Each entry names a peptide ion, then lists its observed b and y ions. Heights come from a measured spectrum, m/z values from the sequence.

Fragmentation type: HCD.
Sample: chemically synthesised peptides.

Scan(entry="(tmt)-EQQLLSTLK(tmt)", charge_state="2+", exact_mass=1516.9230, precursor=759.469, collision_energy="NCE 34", mz_array=np.array([359.213, 376.276, 487.271, 489.360, 590.407, 615.330, 677.440, 728.414, 790.524, 841.498, 903.608, 928.530, 1029.578, 1031.666, 1142.662, 1159.725]), intensity_array=np.array([74, 100, 32, 33, 31, 73, 73, 76, 59, 73, 49, 12, 13, 32, 27, 34]), assignment=["b1", "y1", "b2", "y2", "y3", "b3", "y4", "b4", "y5", "b5", "y6", "b6", "b7", "y7", "b8", "y8"])

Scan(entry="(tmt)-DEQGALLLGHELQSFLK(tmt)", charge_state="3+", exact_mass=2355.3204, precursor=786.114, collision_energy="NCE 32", mz_array=np.array([345.197, 376.276, 474.240, 489.360, 602.298, 615.856, 632.348, 636.428, 644.367, 659.320, 696.870, 700.909, 723.460, 730.357, 753.412, 757.451, 813.993, 817.441, 843.441, 851.519, 860.957, 878.022, 934.491, 956.525, 964.603, 991.033, 1006.573, 1069.609, 1093.646, 1126.631, 1230.704, 1263.689, 1287.726, 1400.810]), intensity_array=np.array([5, 29, 4, 25, 3, 22, 33, 22, 12, 4, 100, 7, 53, 19, 44, 4, 2, 34, 34, 41, 10, 1, 4, 27, 41, 4, 1, 18, 22, 27, 4, 1, 9, 3]), assignment=["b1", "y1", "b2", "y2", "b3", "y8 2+", "b10 2+", "y3", "y9 2+", "b4", "b11 2+", "y10 2+", "y4", "b5", "b12 2+", "y11 2+", "y12 2+", "b13 2+", "b6", "y5", "b14 2+", "y14 2+", "b15 2+", "b7", "y6", "b16 2+", "y16 2+", "b8", "y7", "b9", "y8", "b10", "y9", "y10"])

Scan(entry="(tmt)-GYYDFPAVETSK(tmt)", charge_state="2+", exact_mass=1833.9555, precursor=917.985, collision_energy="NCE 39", mz_array=np.array([287.192, 376.276, 450.255, 463.308, 564.355, 613.318, 693.398, 728.345, 792.466, 863.504, 875.414, 960.556, 972.466, 1043.504, 1107.625, 1142.572, 1222.652, 1271.615]), intensity_array=np.array([34, 24, 33, 20, 22, 12, 14, 100, 7, 4, 17, 18, 4, 8, 7, 3, 1, 2]), assignment=["b1", "y1", "b2", "y2", "y3", "b3", "y4", "b4", "y5", "y6", "b5", "y7", "b6", "b7", "y8", "b8", "y9", "b9"])

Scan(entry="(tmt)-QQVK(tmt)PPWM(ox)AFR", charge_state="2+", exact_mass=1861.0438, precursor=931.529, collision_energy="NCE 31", mz_array=np.array([175.119, 322.187, 358.229, 393.224, 486.287, 585.356, 639.355, 661.903, 688.889, 735.421, 752.918, 770.939, 823.392, 920.445, 942.614, 1039.666, 1277.703, 1322.798, 1376.771, 1504.830, 1687.939]), intensity_array=np.array([21, 3, 28, 7, 27, 24, 3, 5, 2, 5, 6, 3, 3, 49, 100, 2, 12, 4, 6, 7, 4]), assignment=["y1", "y2", "b1", "y3", "b2", "b3", "y8 2+", "b7 2+", "y9 2+", "b8 2+", "y10 2+", "b9 2+", "y6", "y7", "b4", "b5", "y8", "b7", "y9", "y10", "b10"])

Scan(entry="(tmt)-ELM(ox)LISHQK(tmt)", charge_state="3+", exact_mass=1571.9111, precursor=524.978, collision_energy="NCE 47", mz_array=np.array([321.200, 359.213, 364.716, 376.276, 472.297, 504.334, 619.332, 641.393, 728.425, 732.416, 841.509, 845.500]), intensity_array=np.array([18, 45, 5, 66, 100, 76, 45, 16, 18, 12, 3, 1]), assignment=["y3 2+", "b1", "y4 2+", "y1", "b2", "y2", "b3", "y3", "y4", "b4", "y5", "b5"])

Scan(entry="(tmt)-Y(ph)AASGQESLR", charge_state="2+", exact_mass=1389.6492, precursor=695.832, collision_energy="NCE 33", mz_array=np.array([175.119, 288.203, 375.235, 473.200, 504.278, 544.237, 615.274, 632.336, 689.358, 702.306, 759.328, 776.390, 847.427, 887.386, 918.464, 1016.429, 1103.461, 1216.545]), intensity_array=np.array([100, 18, 71, 40, 15, 20, 31, 11, 23, 27, 17, 20, 16, 21, 27, 34, 9, 15]), assignment=["y1", "y2", "y3", "b1", "y4", "b2", "b3", "y5", "y6", "b4", "b5", "y7", "y8", "b6", "y9", "b7", "b8", "b9"])

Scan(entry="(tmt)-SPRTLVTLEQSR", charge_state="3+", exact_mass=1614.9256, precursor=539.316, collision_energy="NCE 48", mz_array=np.array([175.119, 262.151, 285.682, 317.202, 336.206, 390.210, 392.748, 414.255, 442.282, 492.806, 519.252, 549.348, 570.356, 613.869, 632.336, 677.898, 721.414, 733.384, 784.488, 832.452, 883.556, 945.536, 984.604, 1046.584]), intensity_array=np.array([90, 19, 37, 100, 11, 48, 16, 3, 18, 35, 29, 12, 2, 14, 26, 1, 3, 44, 3, 20, 2, 10, 4, 10]), assignment=["y1", "y2", "b3 2+", "b1", "b4 2+", "y3", "b5 2+", "b2", "b6 2+", "b7 2+", "y4", "b8 2+", "b3", "b9 2+", "y5", "b10 2+", "b11 2+", "y6", "b5", "y7", "b6", "y8", "b7", "y9"])

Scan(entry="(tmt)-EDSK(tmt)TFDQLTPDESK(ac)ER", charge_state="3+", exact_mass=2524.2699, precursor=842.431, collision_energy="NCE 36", mz_array=np.array([175.119, 359.213, 459.768, 474.240, 510.292, 561.299, 583.827, 641.340, 690.342, 705.369, 761.911, 805.369, 812.435, 902.421, 918.475, 1003.469, 1026.512, 1116.553, 1176.086, 1244.612, 1281.673, 1359.639]), intensity_array=np.array([24, 11, 8, 27, 7, 21, 7, 100, 43, 42, 22, 8, 12, 42, 8, 12, 9, 5, 5, 16, 4, 5]), assignment=["y1", "b1", "b4 2+", "b2", "b5 2+", "y4", "b6 2+", "b7 2+", "y5", "b8 2+", "b9 2+", "y6", "b10 2+", "y7", "b12 2+", "y8", "b14 2+", "y9", "b16 2+", "y10", "b7", "y11"])

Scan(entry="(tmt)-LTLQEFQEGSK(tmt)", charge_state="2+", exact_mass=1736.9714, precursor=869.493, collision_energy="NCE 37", mz_array=np.array([343.254, 376.276, 444.302, 463.308, 520.329, 557.386, 649.372, 685.445, 777.430, 814.487, 924.499, 961.556, 1053.541, 1089.614, 1181.600, 1218.657, 1275.678, 1294.684, 1362.710, 1395.732]), intensity_array=np.array([92, 45, 100, 27, 87, 54, 50, 67, 31, 71, 49, 27, 33, 24, 24, 18, 6, 17, 5, 23]), assignment=["b1", "y1", "b2", "y2", "y3", "b3", "y4", "b4", "y5", "b5", "y6", "b6", "y7", "b7", "y8", "b8", "b9", "y9", "b10", "y10"])

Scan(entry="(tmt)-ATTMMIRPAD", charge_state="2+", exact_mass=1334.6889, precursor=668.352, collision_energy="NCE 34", mz_array=np.array([205.082, 301.207, 302.135, 402.255, 458.236, 503.303, 517.788, 566.314, 571.320, 601.833, 634.343, 702.360, 765.384, 833.401, 878.468, 934.448, 1034.569, 1035.496]), intensity_array=np.array([2, 35, 55, 15, 6, 13, 100, 6, 5, 42, 40, 7, 50, 9, 17, 13, 4, 18]), assignment=["y2", "b1", "y3", "b2", "y4", "b3", "b7 2+", "b8 2+", "y5", "b9 2+", "b4", "y6", "b5", "y7", "b6", "y8", "b7", "y9"])